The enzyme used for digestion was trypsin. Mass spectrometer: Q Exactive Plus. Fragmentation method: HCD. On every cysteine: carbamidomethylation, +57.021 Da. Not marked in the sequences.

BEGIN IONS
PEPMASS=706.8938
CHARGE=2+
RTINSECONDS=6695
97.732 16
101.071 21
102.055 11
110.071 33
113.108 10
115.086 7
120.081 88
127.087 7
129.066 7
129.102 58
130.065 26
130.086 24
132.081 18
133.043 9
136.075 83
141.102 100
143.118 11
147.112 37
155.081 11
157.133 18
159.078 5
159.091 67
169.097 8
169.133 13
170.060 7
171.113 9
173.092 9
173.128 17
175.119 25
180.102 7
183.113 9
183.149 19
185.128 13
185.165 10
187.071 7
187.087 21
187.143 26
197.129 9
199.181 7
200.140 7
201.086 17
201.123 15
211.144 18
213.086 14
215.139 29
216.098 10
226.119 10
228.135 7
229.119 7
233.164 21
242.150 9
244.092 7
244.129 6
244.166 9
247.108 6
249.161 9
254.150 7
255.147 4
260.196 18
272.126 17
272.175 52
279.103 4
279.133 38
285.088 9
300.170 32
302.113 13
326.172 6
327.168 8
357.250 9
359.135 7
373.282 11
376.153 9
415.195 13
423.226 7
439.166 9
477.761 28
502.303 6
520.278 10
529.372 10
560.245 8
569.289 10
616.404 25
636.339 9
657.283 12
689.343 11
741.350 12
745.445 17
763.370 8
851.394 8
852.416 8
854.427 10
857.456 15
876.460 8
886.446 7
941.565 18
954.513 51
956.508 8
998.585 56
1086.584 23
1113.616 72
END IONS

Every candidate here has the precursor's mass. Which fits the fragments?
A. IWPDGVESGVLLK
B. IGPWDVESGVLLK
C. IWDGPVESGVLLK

IWDGPVESGVLLK, listed as C. Looking at matched b and y ions, we get 8 for A, 7 for B and 11 for C.

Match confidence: secure, 99%
What each peak is:
immonium E 102.06
y(1)-H2O 129.10
y(1)-NH3 130.09
y(1) 147.11
immonium W 159.09
SGV-H2O internal 226.12
SGV internal 244.13
GPV internal 254.15
y(2) 260.20
a(2) 272.18
b(2) 300.17
PVE internal 326.17
WDG internal 359.14
y(3) 373.28
b(3) 415.20
y(5) 529.37
PVESGV internal 569.29
y(6) 616.40
y(7) 745.45
y(9) 941.57
y(10) 998.59
y(11) 1113.62